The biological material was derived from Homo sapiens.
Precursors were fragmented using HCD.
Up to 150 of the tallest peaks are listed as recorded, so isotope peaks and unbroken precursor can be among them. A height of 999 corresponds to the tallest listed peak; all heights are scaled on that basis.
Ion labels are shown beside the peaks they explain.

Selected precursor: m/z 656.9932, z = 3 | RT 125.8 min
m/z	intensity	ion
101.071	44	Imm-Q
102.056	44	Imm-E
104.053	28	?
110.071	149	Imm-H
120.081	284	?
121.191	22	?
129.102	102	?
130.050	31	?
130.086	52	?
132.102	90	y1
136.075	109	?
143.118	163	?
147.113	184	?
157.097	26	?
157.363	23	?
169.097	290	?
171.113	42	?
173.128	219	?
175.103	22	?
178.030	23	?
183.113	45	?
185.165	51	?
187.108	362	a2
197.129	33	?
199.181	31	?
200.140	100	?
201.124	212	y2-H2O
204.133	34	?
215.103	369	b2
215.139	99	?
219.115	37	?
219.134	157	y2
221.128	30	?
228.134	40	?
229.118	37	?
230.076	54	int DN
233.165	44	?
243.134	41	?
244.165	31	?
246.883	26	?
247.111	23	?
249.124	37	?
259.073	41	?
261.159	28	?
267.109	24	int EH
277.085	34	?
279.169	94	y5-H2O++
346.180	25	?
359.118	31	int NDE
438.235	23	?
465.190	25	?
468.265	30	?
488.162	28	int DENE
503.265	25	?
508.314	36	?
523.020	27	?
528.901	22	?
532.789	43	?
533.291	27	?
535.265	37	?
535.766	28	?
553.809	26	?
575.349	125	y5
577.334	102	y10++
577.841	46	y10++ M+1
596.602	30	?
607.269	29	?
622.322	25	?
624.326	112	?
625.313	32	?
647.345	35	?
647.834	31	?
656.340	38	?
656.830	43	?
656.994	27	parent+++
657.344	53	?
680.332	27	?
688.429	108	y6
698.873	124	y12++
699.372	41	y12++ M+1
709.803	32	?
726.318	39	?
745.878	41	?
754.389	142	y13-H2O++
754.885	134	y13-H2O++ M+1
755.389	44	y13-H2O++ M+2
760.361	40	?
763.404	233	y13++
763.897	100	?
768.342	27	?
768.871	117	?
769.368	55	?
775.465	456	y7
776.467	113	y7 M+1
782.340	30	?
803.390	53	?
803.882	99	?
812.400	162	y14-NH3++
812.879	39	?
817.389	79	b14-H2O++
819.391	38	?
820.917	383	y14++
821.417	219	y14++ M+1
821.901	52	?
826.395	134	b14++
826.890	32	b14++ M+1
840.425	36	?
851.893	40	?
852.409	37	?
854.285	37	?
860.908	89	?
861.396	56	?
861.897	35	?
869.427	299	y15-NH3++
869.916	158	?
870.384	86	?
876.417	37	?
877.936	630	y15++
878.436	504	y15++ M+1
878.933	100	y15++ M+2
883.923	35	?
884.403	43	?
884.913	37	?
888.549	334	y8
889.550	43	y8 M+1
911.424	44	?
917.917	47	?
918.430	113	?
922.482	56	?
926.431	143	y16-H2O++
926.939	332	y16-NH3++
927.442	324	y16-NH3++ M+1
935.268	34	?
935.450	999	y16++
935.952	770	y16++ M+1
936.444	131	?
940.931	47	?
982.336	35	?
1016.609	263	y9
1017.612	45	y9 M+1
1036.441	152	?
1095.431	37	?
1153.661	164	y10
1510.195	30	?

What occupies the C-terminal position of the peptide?
Leucine or isoleucine (L/I).

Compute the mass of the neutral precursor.
1967.958 Da, calculated as (m/z − 1.00728) × 3.

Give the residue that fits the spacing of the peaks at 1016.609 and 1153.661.
Observed difference: 137.052. Matching residue: histidine (H). Residue mass: 137.059.

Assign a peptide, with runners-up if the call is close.
VDNDENEHQLSLRTVSL [0.99]

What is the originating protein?
Nucleophosmin (NPM1, P06748), residues 33 to 49.

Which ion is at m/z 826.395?
It is b14++ at m/z 826.395: the first 14 residues (VDNDENEHQLSLRT), charge 2+.